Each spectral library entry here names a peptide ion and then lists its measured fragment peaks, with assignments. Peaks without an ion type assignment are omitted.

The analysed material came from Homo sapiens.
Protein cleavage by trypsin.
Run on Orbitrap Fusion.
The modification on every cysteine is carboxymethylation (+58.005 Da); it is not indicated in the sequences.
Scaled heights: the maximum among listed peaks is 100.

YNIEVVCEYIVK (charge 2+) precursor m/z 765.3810
129.102 16 y1-18
136.075 89 immonium Y
147.113 10 y1
250.119 16 a2
261.089 18 b2-17
278.114 100 b2
391.198 19 b3
454.131 15 int. CEY
520.242 13 b4
522.327 12 y4
812.398 24 y6
911.459 48 y7
1010.528 48 y8
1139.571 51 y9
1252.655 20 y10
Est. probability: 99%

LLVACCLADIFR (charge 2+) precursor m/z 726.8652
199.180 62 a2
227.176 50 b2
435.272 23 y3
621.335 20 y5
895.447 24 y7
1056.451 51 y8
1127.492 100 y9
1226.552 35 y10
Est. probability: 99%

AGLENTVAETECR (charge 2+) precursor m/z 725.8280
216.099 26 int. NT
336.134 23 y2
566.232 28 y4
695.277 17 y5
766.308 100 y6
865.379 56 y7
1080.467 35 y9
Est. probability: 99%